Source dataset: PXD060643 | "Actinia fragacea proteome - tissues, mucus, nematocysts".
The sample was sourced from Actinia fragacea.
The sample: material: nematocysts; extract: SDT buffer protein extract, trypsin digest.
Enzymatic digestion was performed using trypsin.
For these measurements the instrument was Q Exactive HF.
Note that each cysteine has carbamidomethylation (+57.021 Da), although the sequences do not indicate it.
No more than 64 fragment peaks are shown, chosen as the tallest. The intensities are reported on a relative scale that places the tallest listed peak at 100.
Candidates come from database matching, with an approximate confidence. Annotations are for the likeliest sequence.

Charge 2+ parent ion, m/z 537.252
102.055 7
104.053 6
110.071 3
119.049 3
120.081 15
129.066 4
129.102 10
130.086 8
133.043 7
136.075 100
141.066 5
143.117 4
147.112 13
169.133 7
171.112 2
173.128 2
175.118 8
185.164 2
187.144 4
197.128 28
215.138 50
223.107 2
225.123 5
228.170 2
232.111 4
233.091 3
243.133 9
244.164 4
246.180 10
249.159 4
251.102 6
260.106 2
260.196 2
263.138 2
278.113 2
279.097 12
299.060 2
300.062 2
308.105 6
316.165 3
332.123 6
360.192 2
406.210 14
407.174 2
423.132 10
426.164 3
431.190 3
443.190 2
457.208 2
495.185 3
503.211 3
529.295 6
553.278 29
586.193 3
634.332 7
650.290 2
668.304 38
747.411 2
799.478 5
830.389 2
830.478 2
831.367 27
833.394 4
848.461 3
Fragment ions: y1 +K = 147.112 | y2 +V = 246.180 | y3 +C = 406.210 | y4 +F = 553.278 | y6 +YD = 831.367 | b2 +EL = 243.133 | y1-H2O = 129.102 | y1-NH3 = 130.086 | y2-H2O = 228.170 | b2-H2O = 225.123 | b4-H2O = 503.211 | a1 = 102.055 | a2 = 215.138 | internal CV-CO = 232.111 | internal YD-CO = 251.102 | internal CV = 260.106 | internal YD = 279.097 | internal FC = 308.105 | internal FCV = 407.174 | internal DFC = 423.132 | internal YDF = 426.164 | internal YDFC = 586.193 | immonium F = 120.081 | immonium C(cam) = 133.043 | immonium Y = 136.075
Best candidate: ELYDFCVK
Chance of being right: 99%
Modifications: only the fixed ones
Calculated monoisotopic mass: 1072.4899 Da
Explained intensity: 65%
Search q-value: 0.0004
Protein: Uncharacterized protein LOC116291718 (LOC116291718, A0A6P8HIT8)
Residues: 39-46
Observed mass: 1072.489 Da
Stretches of unproven order: E1-L2, Y3-D4